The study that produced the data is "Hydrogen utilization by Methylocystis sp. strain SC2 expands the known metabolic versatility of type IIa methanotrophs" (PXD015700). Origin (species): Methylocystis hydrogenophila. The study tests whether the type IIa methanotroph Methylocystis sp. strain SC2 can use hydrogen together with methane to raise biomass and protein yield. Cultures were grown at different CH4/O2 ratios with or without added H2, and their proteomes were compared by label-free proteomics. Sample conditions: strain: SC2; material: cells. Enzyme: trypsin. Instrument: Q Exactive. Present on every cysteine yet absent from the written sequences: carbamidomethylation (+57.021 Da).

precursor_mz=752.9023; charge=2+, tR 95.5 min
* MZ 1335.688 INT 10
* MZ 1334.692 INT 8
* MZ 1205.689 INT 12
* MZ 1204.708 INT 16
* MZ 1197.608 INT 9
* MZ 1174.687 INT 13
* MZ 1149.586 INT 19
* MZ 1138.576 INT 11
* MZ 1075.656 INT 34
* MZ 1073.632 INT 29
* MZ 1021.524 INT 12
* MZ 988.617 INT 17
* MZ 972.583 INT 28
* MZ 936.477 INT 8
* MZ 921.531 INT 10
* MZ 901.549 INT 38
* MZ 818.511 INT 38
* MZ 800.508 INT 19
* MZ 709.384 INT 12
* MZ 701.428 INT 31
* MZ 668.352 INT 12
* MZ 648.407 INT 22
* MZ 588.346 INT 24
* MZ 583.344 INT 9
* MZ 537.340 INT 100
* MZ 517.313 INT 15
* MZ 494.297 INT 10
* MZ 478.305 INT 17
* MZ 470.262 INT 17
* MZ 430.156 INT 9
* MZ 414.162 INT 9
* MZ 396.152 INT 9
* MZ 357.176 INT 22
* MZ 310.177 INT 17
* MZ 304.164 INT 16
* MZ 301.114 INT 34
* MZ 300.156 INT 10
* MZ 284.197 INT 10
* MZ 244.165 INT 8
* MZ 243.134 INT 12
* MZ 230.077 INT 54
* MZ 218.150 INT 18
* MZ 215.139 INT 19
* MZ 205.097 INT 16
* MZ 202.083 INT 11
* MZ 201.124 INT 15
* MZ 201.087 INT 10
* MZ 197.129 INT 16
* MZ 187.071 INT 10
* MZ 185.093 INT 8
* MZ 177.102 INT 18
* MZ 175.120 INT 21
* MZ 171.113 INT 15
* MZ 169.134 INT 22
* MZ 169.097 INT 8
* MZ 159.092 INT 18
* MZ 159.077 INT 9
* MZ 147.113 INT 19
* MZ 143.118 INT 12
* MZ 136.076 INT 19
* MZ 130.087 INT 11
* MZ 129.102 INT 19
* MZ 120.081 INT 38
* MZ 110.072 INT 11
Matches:
#1 NDAESGLGLGLFIAK: 99%
PTMs: none
Chemical formula: C67H109N17O22
Theoretical neutral mass: 1503.7933 Da
Matched intensity: 33%
Backbone bonds with an ion: 9 of 14
Precursor neutral mass: 1503.790 Da
Fragment ions:
* 147.113 = y(1)
* 218.150 = y(2)
* 478.305 = y(4)
* 648.407 = y(6)
* 818.511 = y(8)
* 988.617 = y(10)
* 1075.656 = y(11)
* 1204.708 = y(12)
* 230.077 = b(2)
* 301.114 = b(3)
* 430.156 = b(4)
* 129.102 = y(1)-H2O
* 130.087 = y(1)-NH3
* 201.124 = y(2)-NH3
* 202.083 = a(2)
* 284.197 = LGL internal
* 120.081 = imm(F)